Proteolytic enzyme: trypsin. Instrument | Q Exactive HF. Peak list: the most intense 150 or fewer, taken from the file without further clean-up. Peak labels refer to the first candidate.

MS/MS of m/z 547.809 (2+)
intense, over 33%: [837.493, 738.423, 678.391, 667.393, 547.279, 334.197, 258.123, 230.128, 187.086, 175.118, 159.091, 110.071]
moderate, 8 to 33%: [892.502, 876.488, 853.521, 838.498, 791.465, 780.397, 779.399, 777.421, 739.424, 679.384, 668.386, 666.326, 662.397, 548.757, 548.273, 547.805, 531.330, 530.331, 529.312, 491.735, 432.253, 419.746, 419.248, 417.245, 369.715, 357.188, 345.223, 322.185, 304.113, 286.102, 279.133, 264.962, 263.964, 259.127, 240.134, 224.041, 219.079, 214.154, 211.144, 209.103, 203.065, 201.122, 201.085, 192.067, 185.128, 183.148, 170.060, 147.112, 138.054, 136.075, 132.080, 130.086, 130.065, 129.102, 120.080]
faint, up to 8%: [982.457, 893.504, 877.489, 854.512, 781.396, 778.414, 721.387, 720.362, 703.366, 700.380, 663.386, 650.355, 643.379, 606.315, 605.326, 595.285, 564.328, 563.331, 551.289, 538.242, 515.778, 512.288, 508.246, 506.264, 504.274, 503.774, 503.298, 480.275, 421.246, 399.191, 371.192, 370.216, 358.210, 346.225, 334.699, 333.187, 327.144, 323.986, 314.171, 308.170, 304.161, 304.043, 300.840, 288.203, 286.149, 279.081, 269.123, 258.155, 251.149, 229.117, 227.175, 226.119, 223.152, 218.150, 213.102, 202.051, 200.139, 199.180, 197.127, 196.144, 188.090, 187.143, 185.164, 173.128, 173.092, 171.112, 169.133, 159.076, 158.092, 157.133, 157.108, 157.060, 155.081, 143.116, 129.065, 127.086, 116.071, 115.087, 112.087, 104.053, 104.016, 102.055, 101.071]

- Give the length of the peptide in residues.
  9 residues.

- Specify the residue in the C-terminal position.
  The residue is arginine (R).

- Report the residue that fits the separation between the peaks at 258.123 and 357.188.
  The interval measures 99.065 and matches valine (V), residue mass 99.068.

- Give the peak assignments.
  {"175.118": "y1+ +R", "304.161": "y2+ +E", "417.245": "y3+ +L", "530.331": "y4+ +L", "334.197": "y5++ +H", "738.423": "y6+ +A", "369.715": "y6++", "837.493": "y7+ +V", "419.248": "y7++", "512.288": "y8++ +W", "258.123": "b2+ +AW", "357.188": "b3+ +V", "157.108": "y1-H2O+", "158.092": "y1-NH3+", "286.149": "y2-H2O+", "650.355": "y5-NH3+", "503.774": "y8-NH3++", "230.128": "a2+", "547.805": "precursor++", "143.116": "internal-VA-CO", "171.112": "internal-VA", "199.180": "internal-LL-CO", "209.103": "internal-AH", "223.152": "internal-HL-CO", "227.175": "internal-LL", "251.149": "internal-HL", "308.170": "internal-VAH", "322.185": "internal-AHL", "102.055": "immonium E", "110.071": "immonium H", "112.087": "immonium R-NH3", "159.091": "immonium W", "259.127": "b2+ M+1", "334.699": "y5++ M+1", "370.216": "y6++ M+1", "419.746": "y7++ M+1", "504.274": "y8-NH3++ M+1", "531.330": "y4+ M+1", "739.424": "y6+ M+1", "838.498": "y7+ M+1"}

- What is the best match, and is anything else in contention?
  AWVAHLLER
Conf.: near certain, 99%
Not ruled out: none in contention
Probably co-isolated: AM(ox)VDVFLQR/2 at m/z 547.79, with b2+ 219.079, y4+ 563.331, y5+ 662.397, y6+ 777.421, y7+ 876.488